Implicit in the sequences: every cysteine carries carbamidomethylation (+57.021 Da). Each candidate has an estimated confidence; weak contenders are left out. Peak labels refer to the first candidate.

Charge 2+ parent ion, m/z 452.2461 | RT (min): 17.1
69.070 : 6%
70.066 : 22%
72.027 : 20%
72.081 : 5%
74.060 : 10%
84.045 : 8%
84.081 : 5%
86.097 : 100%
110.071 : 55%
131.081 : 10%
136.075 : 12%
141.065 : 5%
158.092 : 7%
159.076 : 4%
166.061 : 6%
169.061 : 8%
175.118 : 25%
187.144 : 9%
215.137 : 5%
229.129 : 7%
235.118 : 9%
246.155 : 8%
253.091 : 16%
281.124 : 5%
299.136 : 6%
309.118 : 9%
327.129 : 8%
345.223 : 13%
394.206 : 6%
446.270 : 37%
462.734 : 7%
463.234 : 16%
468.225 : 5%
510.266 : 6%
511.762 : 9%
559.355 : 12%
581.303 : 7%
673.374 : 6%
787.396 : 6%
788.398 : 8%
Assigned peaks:
imm V	72.081
imm T	74.060
imm E-H2O	84.045
imm L/I	86.097
y(1)-NH3+	158.092
a(2)+	159.076
b(2)-H2O+	169.061
y(1)+	175.118
internal TL-CO	187.144
internal TL	215.137
y(2)-NH3+	229.129
y(2)+	246.155
b(4)-H2O+	327.129
y(3)+	345.223
y(4)+	446.270
y(5)+	559.355
Putative peptide: EGGTLTVAR (prob. 0.99)
Elemental formula: C37H66N12O14; Monoisotopic mass: 902.4821 Da; Bond coverage: 5 of 8; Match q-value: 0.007; Protein: Uncharacterized protein (NITMOv2_3826, A0A0K2GGX9); Location: 304-312

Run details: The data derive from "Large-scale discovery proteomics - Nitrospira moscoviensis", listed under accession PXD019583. Taxonomy: Nitrospira moscoviensis. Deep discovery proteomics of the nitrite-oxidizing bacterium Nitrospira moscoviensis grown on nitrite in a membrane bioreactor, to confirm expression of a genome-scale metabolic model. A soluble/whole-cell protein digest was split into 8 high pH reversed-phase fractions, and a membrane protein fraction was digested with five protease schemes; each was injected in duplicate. Recorded for this sample: run type: fraction series; strain: M-1; genome: NZ_CP011801.1; material: cells; medium: NOB mineral salts medium with nitrite; setting: membrane bioreactor, steady state; extract: soluble protein fraction, high pH reversed-phase fractionated; fraction: high pH fraction 8. Digestion enzyme: trypsin. For these measurements the instrument was Q Exactive.